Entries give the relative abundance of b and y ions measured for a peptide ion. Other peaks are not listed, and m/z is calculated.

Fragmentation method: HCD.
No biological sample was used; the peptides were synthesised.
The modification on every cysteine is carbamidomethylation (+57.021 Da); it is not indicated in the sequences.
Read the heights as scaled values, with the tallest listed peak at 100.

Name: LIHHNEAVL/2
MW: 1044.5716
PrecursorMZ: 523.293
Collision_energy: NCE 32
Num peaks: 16
132.10 21 y1
227.18 6 b2
231.17 17 y2
308.17 7 b5 2+
364.23 7 b3
372.69 90 b6 2+
408.21 100 b7 2+
457.75 7 b8 2+
501.29 9 b4
615.34 8 b5
682.35 1 y6
744.38 27 b6
815.42 93 b7
819.41 6 y7
914.48 17 b8
932.49 1 y8

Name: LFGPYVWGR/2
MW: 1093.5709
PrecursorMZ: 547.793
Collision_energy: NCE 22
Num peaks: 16
232.14 5 y2
261.16 44 b2
318.18 14 b3
340.68 1 y5 2+
389.21 21 y6 2+
417.72 63 y7 2+
418.22 38 y3
491.25 19 y8 2+
517.29 8 y4
578.30 1 b5
677.37 4 b6
680.35 5 y5
777.40 17 y6
834.43 100 y7
863.45 1 b7
981.49 9 y8

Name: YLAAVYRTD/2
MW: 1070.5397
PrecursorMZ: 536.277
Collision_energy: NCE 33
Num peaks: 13
134.04 4 y1
235.09 1 y2
277.15 37 b2
327.17 2 y5 2+
348.19 14 b3
391.19 2 y3
419.23 4 b4
518.30 1 b5
554.26 22 y4
653.33 21 y5
724.36 30 y6
795.40 100 y7
908.48 8 y8

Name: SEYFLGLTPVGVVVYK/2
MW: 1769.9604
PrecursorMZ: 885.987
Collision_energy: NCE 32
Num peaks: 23
147.11 10 y1
217.08 61 b2
310.18 20 y2
380.15 100 b3
409.24 15 y3
430.77 1 y8 2+
508.31 31 y4
527.21 23 b4
566.34 2 y11 2+
607.38 5 y5
640.30 6 b5
664.40 22 y6
697.32 8 b6
763.47 2 y7
810.40 3 b7
860.52 81 y8
911.45 3 b8
961.57 59 y9
1074.66 17 y10
1131.68 93 y11
1244.76 31 y12
1391.83 8 y13
1554.89 1 y14

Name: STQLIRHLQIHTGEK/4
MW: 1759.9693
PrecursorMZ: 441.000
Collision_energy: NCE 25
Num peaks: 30
147.11 13 y1
189.09 23 b2
217.62 1 y4 2+
286.15 2 y5 2+
317.15 2 b3
333.18 6 y3
342.69 2 y6 2+
350.21 1 b6 2+
406.89 6 y10 3+
418.74 2 b7 2+
434.22 18 y4
443.26 2 b11 3+
444.59 16 y11 3+
463.26 7 y8 2+
476.94 3 b12 3+
482.28 50 y12 3+
524.97 100 y13 3+
531.79 6 y9 2+
538.96 7 b14 3+
539.31 7 b9 2+
558.65 42 y14 3+
571.28 10 y5
595.85 3 b10 2+
609.84 4 y10 2+
664.38 1 b11 2+
666.38 10 y11 2+
684.37 8 y6
714.91 3 b12 2+
722.92 12 y12 2+
812.43 4 y7